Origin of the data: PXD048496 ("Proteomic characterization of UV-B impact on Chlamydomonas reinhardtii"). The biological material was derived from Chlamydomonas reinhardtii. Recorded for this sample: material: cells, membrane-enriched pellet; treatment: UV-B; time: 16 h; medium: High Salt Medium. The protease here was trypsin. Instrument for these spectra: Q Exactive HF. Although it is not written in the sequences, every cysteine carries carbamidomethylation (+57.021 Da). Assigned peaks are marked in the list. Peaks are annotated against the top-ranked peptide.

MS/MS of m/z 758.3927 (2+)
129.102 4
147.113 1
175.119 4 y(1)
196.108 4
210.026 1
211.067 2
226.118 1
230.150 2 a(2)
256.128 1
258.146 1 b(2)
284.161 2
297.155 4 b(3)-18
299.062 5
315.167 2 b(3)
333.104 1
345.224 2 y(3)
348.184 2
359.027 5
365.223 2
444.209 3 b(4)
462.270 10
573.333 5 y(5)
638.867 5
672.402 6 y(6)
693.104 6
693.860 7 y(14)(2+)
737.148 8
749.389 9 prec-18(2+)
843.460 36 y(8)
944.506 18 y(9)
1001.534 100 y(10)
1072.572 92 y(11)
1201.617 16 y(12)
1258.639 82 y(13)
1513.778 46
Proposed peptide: (+27.99)-TKGEAGTGNVVEAVR
Probability correct: 80%
Alternatives: something unlisted (20%)
Precursor neutral mass: 1514.771 Da